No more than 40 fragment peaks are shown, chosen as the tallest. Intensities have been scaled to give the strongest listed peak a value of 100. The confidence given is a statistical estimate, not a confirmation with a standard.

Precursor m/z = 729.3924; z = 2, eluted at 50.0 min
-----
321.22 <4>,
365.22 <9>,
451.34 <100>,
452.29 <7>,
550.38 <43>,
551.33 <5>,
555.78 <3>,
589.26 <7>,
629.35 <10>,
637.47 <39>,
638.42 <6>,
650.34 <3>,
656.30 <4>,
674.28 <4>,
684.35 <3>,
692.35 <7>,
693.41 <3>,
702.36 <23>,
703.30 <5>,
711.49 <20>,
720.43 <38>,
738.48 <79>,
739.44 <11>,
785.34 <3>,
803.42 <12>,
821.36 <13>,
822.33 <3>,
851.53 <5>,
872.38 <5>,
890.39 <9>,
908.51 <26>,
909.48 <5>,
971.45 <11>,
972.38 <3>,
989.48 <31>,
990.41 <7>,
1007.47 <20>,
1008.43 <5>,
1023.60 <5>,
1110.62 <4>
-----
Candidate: EAFSDGITSVK[TMTpro] (confident, 99%)
Modified residues: a TMTpro tag on K11 | Calculated mass: 1456.7734 Da | Intensity explained: 87% | Protein: Asparagine synthetase [glutamine-hydrolyzing] (ASNS, P08243) | Order taken from the database: E1-A2, D5-G6
Peak identities: y1+ 451.34; y1+ isotope 452.29; y2+ 550.38; y2+ isotope 551.33; y8++ 555.78; b6-H2O+ 589.26; y9++ 629.35; y3+ 637.47; y3+ isotope 638.42; a7+ 692.35; b7-H2O+ 702.36; b7-H2O+ isotope 703.30; parent-H2O++ 720.43; y4+ 738.48; y4+ isotope 739.44; b8-H2O+ 803.42; b8+ 821.36; b8+ isotope 822.33; y5+ 851.53; b9-H2O+ 890.39; y6+ or b9+ 908.51; b10-H2O+ 989.48; b10-H2O+ isotope 990.41; b10+ 1007.47; b10+ isotope 1008.43; y7+ 1023.60; y8+ 1110.62

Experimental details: The sample material stems from Homo sapiens. Experimental condition: strain: Ramos; material: cells; extract: streptavidin enrichment of probe-labelled proteins (protein-directed ABPP); method: TMT multiplex, MS3, Orbitrap; multiplexed conditions: DMSO or competitors FWG-1A, FWG-1B, FWG-2A, FWG-2B (50 µM, 3 h) followed by alkyne probes FWG-3A, FWG-3B, FWG-4A, FWG-4B (10 µM, 1 h); fraction: 05. Protease used: trypsin. The fragments were produced by CID. Fragment masses are of low resolution, good to about 0.5 m/z.